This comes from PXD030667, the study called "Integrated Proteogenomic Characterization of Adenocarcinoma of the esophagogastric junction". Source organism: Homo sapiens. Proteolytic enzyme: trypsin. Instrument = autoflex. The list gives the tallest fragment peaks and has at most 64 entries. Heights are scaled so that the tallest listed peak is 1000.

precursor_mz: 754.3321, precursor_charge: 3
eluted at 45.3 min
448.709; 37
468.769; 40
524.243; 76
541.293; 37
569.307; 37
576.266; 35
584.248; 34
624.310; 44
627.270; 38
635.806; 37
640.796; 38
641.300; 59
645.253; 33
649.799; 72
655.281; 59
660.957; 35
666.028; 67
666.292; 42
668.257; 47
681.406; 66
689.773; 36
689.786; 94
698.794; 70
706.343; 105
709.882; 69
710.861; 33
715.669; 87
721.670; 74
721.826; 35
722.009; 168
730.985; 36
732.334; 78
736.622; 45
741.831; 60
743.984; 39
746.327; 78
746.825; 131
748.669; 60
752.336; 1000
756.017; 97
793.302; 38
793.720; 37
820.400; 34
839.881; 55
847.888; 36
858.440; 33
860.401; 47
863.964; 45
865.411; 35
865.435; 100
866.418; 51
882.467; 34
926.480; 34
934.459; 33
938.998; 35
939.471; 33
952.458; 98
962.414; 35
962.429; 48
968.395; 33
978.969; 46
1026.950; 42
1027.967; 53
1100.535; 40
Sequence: AHESVVKS[Phospho]EDFSLPAYMDR, probability 0.75; alternatively AHESVVKSEDFS[Phospho]LPAYMDR, probability 0.10
Organism: Homo sapiens | Neutral mass: 2259.974 Da
Peak assignments for the leading candidate: 524.243 b5+, 584.248 y4+, 649.799 b12-H3PO4++, 655.281 y5+, 689.786 b12-H2O++, 698.794 b12++, 706.343 b13-H3PO4++, 721.670 prec-H3PO4+++, 722.009 prec-H3PO4+++ M+1, 746.327 b13-H2O++, 746.825 b13-NH3++, 748.669 prec-NH3+++, 752.336 y6+, 820.400 y14-H3PO4++, 865.435 y7+, 934.459 y8-H2O+, 952.458 y8+, 962.429 y16++, 1026.950 y17++